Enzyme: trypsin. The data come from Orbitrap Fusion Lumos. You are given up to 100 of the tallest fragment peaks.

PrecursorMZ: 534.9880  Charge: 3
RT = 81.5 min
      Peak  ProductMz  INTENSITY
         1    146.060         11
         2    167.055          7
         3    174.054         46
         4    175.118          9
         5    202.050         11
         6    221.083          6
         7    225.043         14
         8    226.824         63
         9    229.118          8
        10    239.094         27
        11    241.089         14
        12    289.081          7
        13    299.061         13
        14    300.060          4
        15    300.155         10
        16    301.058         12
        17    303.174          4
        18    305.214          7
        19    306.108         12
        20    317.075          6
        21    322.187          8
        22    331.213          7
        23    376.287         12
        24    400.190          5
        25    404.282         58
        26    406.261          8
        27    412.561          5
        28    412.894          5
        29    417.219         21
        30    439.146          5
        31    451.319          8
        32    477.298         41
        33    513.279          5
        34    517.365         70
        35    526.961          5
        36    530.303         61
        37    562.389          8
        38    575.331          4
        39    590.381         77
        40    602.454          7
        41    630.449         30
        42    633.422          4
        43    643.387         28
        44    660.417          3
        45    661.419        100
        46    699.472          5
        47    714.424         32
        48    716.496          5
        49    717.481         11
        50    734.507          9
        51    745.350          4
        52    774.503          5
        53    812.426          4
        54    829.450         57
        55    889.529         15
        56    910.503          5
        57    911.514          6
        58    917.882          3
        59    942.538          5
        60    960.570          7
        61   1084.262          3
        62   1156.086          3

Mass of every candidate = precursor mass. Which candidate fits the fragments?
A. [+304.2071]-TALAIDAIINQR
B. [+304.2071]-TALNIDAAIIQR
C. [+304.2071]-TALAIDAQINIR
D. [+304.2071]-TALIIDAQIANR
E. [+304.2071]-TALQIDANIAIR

Option: A; peptide: [+304.2071]-TALAIDAIINQR. Matched b and y ions per candidate: 15 for A, 5 for B, 12 for C, 4 for D and 4 for E.

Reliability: firm, 99%
Identified fragments:
- 175.118: y1
- 229.118: int(ID)
- 300.155: int(AID)
- 303.174: y2
- 305.214: intact tag
- 400.190: y3-NH3
- 406.261: b1
- 417.219: y3
- 477.298: b2
- 513.279: y4-NH3
- 530.303: y4
- 562.389: a3
- 590.381: b3
- 633.422: a4
- 643.387: y5
- 661.419: b4
- 714.424: y6
- 774.503: b5
- 812.426: y7-NH3
- 829.450: y7
- 889.529: b6
- 942.538: y8
- 960.570: b7